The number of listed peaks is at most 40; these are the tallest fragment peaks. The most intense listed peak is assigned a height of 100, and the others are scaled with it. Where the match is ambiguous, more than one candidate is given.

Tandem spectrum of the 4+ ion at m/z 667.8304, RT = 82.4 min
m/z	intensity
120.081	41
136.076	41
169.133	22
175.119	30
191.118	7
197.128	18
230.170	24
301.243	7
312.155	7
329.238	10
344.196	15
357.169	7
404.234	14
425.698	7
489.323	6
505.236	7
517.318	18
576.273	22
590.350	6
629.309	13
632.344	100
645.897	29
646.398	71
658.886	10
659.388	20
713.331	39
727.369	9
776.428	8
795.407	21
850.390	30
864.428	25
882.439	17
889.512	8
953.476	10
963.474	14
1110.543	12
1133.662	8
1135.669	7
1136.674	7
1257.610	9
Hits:
  (+229.16)-SSLDYSAFDPVFFLHHANTDR 99%
Explained intensity: 74%
Cleavages seen: 15 of 20
Source protein: Hemocyanin type 2 (A0A7R6MNQ8)
Residues: 1418-1438
Measured neutral mass: 2667.292 Da
Specificity: one end was not made by the enzyme
Matched peaks: b4 = 632.344; imm Y = 136.076; imm F = 120.081; y6 = 713.331; y1 = 175.119; y7 = 850.390; b6-H2O = 864.428; tag ion = 230.170; int(PV-CO) = 169.133; y5 = 576.273; b5 = 795.407; b3 = 517.318; int(PV) = 197.128; b6 = 882.439; int(PVF) = 344.196; y8 = 963.474; b2 = 404.234; y10++ = 629.309; y9 = 1110.543; b7 = 953.476; y12++ = 727.369; y10 = 1257.610; y4 = 505.236; y6++ = 357.169; int(DPV) = 312.155; y7++ = 425.698; a3 = 489.323

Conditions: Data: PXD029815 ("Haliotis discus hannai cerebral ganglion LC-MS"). Sample source (organism): Haliotis discus hannai. Experimental condition: run type: fraction series; material: cerebral ganglion; time of day: 00:00 (group D) and 12:00 (group L) mixed in TMT set. The peptides result from digestion with trypsin. Peptides were fragmented with HCD and the spectra were recorded on LTQ FT.